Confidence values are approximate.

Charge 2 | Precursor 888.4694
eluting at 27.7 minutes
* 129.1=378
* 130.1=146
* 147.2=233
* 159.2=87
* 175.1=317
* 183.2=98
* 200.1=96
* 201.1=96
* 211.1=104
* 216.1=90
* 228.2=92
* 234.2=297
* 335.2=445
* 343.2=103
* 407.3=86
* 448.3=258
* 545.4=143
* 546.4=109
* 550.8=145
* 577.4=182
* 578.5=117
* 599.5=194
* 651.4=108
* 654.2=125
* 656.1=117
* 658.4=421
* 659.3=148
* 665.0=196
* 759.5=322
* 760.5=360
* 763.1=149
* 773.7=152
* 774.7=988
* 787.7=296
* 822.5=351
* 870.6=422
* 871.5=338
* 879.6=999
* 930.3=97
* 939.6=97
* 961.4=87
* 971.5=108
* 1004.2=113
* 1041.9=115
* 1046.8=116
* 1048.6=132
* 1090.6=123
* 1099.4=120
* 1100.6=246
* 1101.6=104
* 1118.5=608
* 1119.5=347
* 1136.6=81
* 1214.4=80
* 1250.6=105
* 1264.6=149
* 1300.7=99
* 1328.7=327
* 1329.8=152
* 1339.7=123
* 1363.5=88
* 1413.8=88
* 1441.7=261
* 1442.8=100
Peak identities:
| m/z | ion |
|---|---|
| 129.1 | y1-H2O |
| 147.2 | y1 |
| 216.1 | a2 or y2-H2O |
| 234.2 | y2 |
| 335.2 | y3 |
| 448.3 | y4 |
| 658.4 | y6 |
| 659.3 | y6 iso1 |
| 665.0 | b12^2 |
| 759.5 | y7 |
| 879.6 | prec-H2O^2 |
| 930.3 | b8 |
| 1048.6 | y10 |
| 1090.6 | a10 |
| 1100.6 | b10-H2O |
| 1118.5 | b10 |
| 1300.7 | a12 |
| 1328.7 | b12 |
| 1329.8 | b12 iso1 |
| 1413.8 | a13 |
| 1441.7 | b13 |
| 1442.8 | b13 iso1 |
Interpretation: WGQREATTSTPLLTSK
Probability correct: 0.99
Could also be: none in contention
PTMs: none
Monoisotopic mass: 1774.9214 Da
Protein: Nuclear valosin-containing protein-like (Nvl, Q9DBY8)
Residues the ladder does not order: W1-A6, P11-L12

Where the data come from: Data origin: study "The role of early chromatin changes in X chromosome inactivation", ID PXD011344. The material is from Mus musculus. Sample details: strain: TX1072 female embryonic stem cell line or derived clone; material: embryonic stem cell nuclear extract; extract: anti-FLAG immunoprecipitation, on-bead digest. The peptides result from digestion with trypsin. Spectra were recorded on Orbitrap Fusion using HCD fragmentation. Fragment masses are of low resolution, good to about 0.5 m/z.